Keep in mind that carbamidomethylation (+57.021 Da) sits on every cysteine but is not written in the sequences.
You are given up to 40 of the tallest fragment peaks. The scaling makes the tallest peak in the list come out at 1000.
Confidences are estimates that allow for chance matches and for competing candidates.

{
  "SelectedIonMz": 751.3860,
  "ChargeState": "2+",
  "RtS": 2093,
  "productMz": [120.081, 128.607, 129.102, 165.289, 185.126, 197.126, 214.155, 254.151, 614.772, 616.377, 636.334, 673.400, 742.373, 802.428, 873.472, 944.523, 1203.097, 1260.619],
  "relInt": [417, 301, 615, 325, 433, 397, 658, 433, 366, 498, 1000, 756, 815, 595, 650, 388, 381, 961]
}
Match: QIDNSAAEGSGALIR (probable, 90%)
Bonds covered: 6 of 14; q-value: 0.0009; Species: Aspergillus brasiliensis
Labelled peaks:
  214.155 a2
  616.377 y6
  673.400 y7
  742.373 parent-H2O++
  802.428 y8
  873.472 y9
  944.523 y10
  1260.619 y13

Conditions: The biological source of the sample is Aspergillus brasiliensis CBS 101740. Peptides were generated by digestion with trypsin. The instrument in this experiment was Q Exactive HF.